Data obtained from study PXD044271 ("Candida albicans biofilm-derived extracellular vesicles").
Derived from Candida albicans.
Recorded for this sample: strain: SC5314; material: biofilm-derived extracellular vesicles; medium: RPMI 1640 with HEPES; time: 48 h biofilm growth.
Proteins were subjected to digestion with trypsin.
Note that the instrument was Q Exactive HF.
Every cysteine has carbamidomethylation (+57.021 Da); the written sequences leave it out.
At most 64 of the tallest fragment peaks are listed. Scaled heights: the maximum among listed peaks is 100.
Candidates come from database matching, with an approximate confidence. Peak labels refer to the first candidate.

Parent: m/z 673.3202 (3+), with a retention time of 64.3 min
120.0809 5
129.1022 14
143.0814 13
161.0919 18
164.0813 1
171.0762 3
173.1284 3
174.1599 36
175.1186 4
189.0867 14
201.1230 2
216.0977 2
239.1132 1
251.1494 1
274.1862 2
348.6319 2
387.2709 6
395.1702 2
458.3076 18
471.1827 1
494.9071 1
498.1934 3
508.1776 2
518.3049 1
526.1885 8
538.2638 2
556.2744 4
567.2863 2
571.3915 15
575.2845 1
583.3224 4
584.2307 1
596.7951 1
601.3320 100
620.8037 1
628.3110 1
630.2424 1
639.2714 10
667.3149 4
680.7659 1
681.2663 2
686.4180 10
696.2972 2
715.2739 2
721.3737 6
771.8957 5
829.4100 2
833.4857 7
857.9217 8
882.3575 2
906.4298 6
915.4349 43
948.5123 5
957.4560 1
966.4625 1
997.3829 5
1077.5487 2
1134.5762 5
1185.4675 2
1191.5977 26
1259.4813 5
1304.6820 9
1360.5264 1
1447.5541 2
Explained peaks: {"915.4349": "y17++", "1191.5977": "y11", "161.0919": "a2", "458.3076": "y4", "571.3915": "y5", "189.0867": "b2", "686.4180": "y6", "1304.6820": "y12", "857.9217": "y16++", "833.4857": "y7", "906.4298": "y17-H2O++", "721.3737": "y13++", "387.2709": "y3", "771.8957": "y14++", "948.5123": "y8", "1134.5762": "y10", "120.0809": "F immonium", "667.3149": "prec-H2O+++", "175.1186": "y1", "171.0762": "b2-H2O", "274.1862": "y2", "1185.4675": "b12", "1447.5541": "b14", "829.4100": "y15++", "715.2739": "b14-H2O++", "348.6319": "b7-H2O++", "1077.5487": "y9", "239.1132": "int. TH", "251.1494": "int. HL", "584.2307": "b12-H2O++"}
ID: STN(deam)GDTHLGGEDFDIALVR, probability 99%
Modified residues: deamidation on N3 | Theoretical neutral mass: 2016.9389 Da | Error: -0.0 ppm | Matched intensity: 49% | Bond coverage: 17 of 18 | From protein: Heat shock protein SSC1, mitochondrial (SSC1, P83784) | Residues: 244-262 | Taxon: Candida albicans | Neutral mass: 2016.939 Da